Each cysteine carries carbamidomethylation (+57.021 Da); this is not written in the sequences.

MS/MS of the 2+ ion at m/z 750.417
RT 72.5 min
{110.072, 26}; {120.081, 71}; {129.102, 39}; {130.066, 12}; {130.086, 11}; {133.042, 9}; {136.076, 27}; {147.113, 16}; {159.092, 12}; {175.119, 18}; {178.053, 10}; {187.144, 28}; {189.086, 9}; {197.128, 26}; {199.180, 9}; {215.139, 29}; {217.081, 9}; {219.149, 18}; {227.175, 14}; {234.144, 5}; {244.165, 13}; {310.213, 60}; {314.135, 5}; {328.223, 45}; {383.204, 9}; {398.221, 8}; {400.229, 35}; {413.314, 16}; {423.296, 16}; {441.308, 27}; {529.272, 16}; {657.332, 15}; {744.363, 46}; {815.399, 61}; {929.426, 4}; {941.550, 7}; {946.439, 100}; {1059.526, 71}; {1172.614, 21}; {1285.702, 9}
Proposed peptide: ITLLLMASQEPQR
Estimated confidence: 99%
Modified residues: none
Bonds covered: 10 of 12
Source protein: von Willebrand factor (VWF, P04275)
Taxon: Homo sapiens
Peak labels: y8 at 946.439, y9 at 1059.526, y7 at 815.399, b3-18 at 310.213, y6 at 744.363, b3 at 328.223, y3 at 400.229, b2 at 215.139, a2 at 187.144, b4 at 441.308, b2-18 at 197.128, y10 at 1172.614, y1 at 175.119, y4 at 529.272, b4-18 at 423.296, a4 at 413.314, y5 at 657.332, int LL at 227.175, int LL-28 at 199.180, y3-17 at 383.204, y11 at 1285.702

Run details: Sample: Homo sapiens. Plasma proteomics of biologic-naive axial spondyloarthritis patients before and during treatment with the TNF inhibitor adalimumab, sampled at baseline, day 3-5, week 2 and week 14. Patients were classified as responders or non-responders by ASAS20 at week 14 to find markers of treatment effect and response. Sample details: material: depleted plasma; treatment: adalimumab; clinical group: axial spondyloarthritis, non-responder. Digested with trypsin. Source instrument: Q Exactive HF.